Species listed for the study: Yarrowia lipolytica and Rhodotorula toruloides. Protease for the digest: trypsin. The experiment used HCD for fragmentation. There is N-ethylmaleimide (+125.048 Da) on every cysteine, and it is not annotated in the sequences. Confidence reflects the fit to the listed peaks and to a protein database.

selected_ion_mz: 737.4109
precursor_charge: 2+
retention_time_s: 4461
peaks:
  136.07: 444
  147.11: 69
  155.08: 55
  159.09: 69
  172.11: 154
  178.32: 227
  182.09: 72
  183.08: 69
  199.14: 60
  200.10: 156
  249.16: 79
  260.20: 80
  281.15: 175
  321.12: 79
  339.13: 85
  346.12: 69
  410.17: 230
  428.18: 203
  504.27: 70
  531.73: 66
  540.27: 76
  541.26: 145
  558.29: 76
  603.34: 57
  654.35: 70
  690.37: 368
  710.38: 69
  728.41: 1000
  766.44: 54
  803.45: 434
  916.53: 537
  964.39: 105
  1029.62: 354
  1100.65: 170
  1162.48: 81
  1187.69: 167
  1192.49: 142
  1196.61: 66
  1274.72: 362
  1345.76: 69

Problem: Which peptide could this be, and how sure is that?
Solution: QASSALLLSVDELK
Probability: 99%
Other contenders: n/a

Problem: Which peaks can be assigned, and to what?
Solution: 147.11 is y1; 172.11 is a2; 182.09 is b2-H2O; 183.08 is b2-NH3; 200.10 is b2; 260.20 is y2; 428.18 is b5-NH3; 504.27 is y4; 540.27 is b6-H2O; 541.26 is b6-NH3; 558.29 is b6; 603.34 is y5; 654.35 is b7-NH3; 690.37 is y6; 728.41 is parent-H2O(2+); 766.44 is b8-H2O; 803.45 is y7; 916.53 is y8; 1029.62 is y9; 1100.65 is y10; 1187.69 is y11; 1196.61 is b12-H2O; 1274.72 is y12; 1345.76 is y13